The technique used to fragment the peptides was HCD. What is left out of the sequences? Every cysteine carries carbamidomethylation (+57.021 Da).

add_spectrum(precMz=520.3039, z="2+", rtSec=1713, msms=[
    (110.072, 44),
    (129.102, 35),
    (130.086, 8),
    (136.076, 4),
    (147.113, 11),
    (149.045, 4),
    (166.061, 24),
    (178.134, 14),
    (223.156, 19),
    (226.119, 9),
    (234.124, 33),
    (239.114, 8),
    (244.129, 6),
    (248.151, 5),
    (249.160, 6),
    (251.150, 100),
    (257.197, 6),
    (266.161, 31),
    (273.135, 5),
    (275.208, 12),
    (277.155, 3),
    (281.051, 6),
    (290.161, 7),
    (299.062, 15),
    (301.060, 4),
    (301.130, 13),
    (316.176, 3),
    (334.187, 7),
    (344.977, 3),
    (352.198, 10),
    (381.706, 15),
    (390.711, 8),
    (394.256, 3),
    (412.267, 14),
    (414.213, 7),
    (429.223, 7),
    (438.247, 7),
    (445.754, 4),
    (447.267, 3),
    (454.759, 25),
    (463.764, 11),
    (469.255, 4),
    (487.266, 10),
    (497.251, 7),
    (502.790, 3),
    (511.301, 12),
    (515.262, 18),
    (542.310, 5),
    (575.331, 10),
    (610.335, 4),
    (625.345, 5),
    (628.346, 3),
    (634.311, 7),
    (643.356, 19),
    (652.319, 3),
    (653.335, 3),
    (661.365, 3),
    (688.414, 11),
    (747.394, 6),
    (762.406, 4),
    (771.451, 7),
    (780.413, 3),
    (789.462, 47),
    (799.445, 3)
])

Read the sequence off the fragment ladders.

Precursor (2+) at m/z 520.3039: neutral mass 1038.593 Da.

y series, reading in from the C-terminus, initial value water plus a proton (19.018):
y1 147.113: +128.095 = K
y2 275.208: +128.095 = K
y3 412.267: +137.059 = H
y4 575.331: +163.064 = Y
y5 688.414: +113.083 = L/I
y6 789.462: +101.048 = T
Remaining mass between the last y ion and MH+: 250.14 = a gap (could be H + L/I, in either order)

We read the b series from the N-terminus, starting from a proton (1.007):
b2 251.150: +250.143 = a gap (could be H + L/I, in either order)
b3 352.198: +101.048 = T
b5 628.346: +276.148 = a gap (could be L/I + Y, in either order)
The last b ion falls 393.24 short of MH+ minus water, which corresponds to residues not identified by this step

Putting the steps together: <250.143>TLYHKK. This is not a full sequence. L = Leu or Ile.

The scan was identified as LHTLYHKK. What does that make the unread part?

250.143: LH, 250.143 by calculation
Its calculated mass is 1038.597 Da, and the precursor gives 1038.593.

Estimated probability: 0.99
Annotation:
imm. H: 110.072
y1-H2O: 129.102
y1-NH3: 130.086
imm. Y: 136.076
y1: 147.113
a2: 223.156
HT internal: 239.114
LY-CO internal: 249.160
b2: 251.150
y2-H2O: 257.197
HK internal: 266.161
YH-CO internal: 273.135
y2: 275.208
LY internal: 277.155
YH internal: 301.130
b3-H2O: 334.187
b3: 352.198
y3-H2O: 394.256
y3: 412.267
LYH internal: 414.213
YHK internal: 429.223
b7-H2O++: 438.247
b4-H2O: 447.267
y7-H2O++: 454.759
y7++: 463.764
p-H2O++: 511.301
HTLY internal: 515.262
LYHK internal: 542.310
y4: 575.331
b5-H2O: 610.335
b5: 628.346
y5: 688.414
b6-H2O: 747.394
y6-H2O: 771.451
y6: 789.462